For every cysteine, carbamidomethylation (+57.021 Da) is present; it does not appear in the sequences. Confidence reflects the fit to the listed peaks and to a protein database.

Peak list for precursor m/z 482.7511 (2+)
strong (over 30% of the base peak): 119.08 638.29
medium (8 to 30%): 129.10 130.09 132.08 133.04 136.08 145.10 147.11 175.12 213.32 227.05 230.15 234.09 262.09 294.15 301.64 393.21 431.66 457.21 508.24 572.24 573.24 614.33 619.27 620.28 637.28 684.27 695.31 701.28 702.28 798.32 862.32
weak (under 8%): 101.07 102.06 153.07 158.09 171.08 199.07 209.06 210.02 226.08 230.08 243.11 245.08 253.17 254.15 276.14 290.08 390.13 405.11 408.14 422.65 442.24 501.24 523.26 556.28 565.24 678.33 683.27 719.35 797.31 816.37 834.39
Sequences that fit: {"IRGDNYAR": "99%"}
PTMs: none
Formula: C40H65N15O13
Intensity explained: 17%
Backbone bonds with an ion: 6 of 7
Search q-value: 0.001
Organism: Xenopus laevis
Neutral mass: 963.488 Da
Order not shown by the fragments: I1-R2
Fragment annotation: y5 (638.29) | Imm-Y (136.08) | y1 (175.12) | y5-H2O (620.28) | y6 (695.31) | y4 (523.26) | b2-NH3 (253.17) | y7-NH3 (834.39) | b4 (442.24) | b5 (556.28) | y1-NH3 (158.09) | b6 (719.35)

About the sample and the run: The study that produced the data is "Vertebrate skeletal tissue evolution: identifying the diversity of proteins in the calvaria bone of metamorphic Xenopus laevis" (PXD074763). The sample comes from Xenopus laevis. Experimental condition: material: calvaria bone (frontoparietal); time: stage NF60 (metamorphic tadpole). The protein sample was treated with trypsin for digestion. MS2 spectra: HCD, acquired on Q Exactive HF-X.